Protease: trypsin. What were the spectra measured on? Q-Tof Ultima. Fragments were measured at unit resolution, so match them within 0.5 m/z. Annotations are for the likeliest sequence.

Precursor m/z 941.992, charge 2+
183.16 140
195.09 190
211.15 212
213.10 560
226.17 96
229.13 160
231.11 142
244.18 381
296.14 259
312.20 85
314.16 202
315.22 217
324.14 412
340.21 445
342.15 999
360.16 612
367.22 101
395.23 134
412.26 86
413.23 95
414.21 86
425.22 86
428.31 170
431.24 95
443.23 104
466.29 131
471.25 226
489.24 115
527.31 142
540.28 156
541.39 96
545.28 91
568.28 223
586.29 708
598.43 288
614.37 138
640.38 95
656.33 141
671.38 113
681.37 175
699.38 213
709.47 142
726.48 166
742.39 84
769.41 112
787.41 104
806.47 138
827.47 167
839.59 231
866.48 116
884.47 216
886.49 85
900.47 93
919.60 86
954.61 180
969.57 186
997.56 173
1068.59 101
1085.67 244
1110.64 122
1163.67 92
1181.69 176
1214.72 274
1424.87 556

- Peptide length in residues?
  Number of residues: 17.

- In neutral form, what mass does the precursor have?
  From (m/z − 1.00728) × 2 we get 1881.969 Da.

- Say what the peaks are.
  244.18	y2 +PK
315.22	y3 +A
428.31	y4 +L
541.39	y5 +L
598.43	y6 +G
726.48	y7 +Q
839.59	y8 +I
954.61	y9 +D
1085.67	y10 +M
1214.72	y11 +E
1424.87	y13 +PL
231.11	b2 +ET
360.16	b3 +E
226.17	y2-H2O
709.47	y7-NH3
1068.59	y10-NH3
213.10	b2-H2O
342.15	b3-H2O
431.24	a4

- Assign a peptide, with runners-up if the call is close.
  {"ETEVPLEMDIQGLLAPK": "99%"}